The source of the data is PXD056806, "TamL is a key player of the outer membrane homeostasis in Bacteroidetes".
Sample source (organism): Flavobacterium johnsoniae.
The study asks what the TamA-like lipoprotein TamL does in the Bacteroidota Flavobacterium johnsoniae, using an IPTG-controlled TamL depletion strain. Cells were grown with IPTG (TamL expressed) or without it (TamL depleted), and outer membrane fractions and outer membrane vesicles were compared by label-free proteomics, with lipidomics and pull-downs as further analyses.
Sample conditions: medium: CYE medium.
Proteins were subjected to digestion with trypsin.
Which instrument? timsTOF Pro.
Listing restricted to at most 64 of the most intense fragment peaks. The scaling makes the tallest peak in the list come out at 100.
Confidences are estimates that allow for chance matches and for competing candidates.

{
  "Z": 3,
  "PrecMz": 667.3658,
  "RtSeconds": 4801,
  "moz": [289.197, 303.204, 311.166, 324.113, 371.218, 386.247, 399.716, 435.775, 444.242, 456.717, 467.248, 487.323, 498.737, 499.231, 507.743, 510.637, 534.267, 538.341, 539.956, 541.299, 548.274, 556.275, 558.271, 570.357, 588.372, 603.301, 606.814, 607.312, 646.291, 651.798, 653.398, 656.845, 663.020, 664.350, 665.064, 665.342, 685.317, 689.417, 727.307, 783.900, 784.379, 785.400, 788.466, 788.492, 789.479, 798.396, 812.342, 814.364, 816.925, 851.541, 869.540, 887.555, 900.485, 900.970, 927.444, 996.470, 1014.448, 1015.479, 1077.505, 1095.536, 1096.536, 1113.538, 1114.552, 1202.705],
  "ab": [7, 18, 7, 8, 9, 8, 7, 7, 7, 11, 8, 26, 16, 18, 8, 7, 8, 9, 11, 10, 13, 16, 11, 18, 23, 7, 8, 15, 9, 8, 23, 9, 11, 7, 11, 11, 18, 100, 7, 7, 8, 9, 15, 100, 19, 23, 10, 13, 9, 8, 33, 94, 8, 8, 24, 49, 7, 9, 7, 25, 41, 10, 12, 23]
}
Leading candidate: LAGDAQELESVVVTTALGVK (near certain)
Mods: none | Molecular formula: C87H150N22O31 | Precursor mass error: -4.1 ppm | Share of listed intensity explained: 59% | From protein: SusC-like TonB-dependent receptor (Fjoh_0403, A5FMY7) | Residues: 94-113 | Protein's organism: Flavobacterium johnsoniae | Measured neutral mass: 1999.076 Da | Order not fixed by the main ion series: L1-Q6, S10-V11, A16-L17, G18-K20
Peak annotations: y8+ (788.49), y7+ (689.42), y9+ (887.56), b10-H2O+ (996.47), b11-NH3+ (1096.54), y9-H2O+ (869.54), y5+ (487.32), b11-H2O+ (1095.54), b9+ (927.44), y12+ (1202.71), b8+ (798.40), y6+ (588.37), b7+ (685.32), y6-H2O+ (570.36), y3+ (303.20), b6+ (556.28), b11+ (1113.54), y9-NH3++ (435.78)